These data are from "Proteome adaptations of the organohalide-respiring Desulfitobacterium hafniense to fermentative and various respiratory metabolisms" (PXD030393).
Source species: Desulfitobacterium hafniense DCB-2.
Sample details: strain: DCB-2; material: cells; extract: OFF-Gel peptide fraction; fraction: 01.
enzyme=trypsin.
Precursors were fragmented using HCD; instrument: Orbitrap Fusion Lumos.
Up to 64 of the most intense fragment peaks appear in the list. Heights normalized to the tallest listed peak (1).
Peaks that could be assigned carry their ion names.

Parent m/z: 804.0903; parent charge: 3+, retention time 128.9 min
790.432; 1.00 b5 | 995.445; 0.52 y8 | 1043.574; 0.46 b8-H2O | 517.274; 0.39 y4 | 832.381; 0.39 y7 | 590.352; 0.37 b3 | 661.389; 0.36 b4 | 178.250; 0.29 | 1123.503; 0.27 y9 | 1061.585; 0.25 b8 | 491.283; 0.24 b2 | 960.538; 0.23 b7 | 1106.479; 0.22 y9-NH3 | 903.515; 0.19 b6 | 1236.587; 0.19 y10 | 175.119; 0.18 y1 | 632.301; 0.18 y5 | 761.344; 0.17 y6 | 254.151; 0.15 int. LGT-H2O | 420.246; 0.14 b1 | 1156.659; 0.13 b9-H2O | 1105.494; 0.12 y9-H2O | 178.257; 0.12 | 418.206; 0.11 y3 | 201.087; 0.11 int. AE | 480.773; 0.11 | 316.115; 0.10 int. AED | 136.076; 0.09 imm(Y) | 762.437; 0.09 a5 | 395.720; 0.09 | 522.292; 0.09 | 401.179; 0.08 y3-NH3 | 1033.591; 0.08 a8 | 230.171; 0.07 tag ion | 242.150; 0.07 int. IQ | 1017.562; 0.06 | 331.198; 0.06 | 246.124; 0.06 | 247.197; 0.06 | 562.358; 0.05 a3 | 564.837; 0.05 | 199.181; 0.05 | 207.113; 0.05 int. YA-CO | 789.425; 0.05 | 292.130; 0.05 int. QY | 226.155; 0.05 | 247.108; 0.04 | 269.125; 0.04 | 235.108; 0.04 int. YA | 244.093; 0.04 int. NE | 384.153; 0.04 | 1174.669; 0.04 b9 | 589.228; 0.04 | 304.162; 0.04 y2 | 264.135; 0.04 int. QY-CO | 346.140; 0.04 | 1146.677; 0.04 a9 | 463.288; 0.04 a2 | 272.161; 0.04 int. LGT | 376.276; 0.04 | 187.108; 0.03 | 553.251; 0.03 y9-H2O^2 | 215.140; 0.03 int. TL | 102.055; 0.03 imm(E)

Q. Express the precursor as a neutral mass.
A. By the relation M = (m/z − 1.00728) × 3, M is 2409.249 Da.

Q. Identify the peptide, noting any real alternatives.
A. [+229.1629]-W[+3.9949]AVAELGTLIQYAEDVNER
Probability correct: 0.90

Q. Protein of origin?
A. LUD domain-containing protein (Dhaf_3084, B8G046), residues 92 to 110.

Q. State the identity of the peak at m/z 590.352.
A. The signal at m/z 590.352 corresponds to b3, namely the first 3 residues (WAV), charge 1+.

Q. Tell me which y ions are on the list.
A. y1, y2, y3, y4, y5, y6, y7, y8, y9 and y10.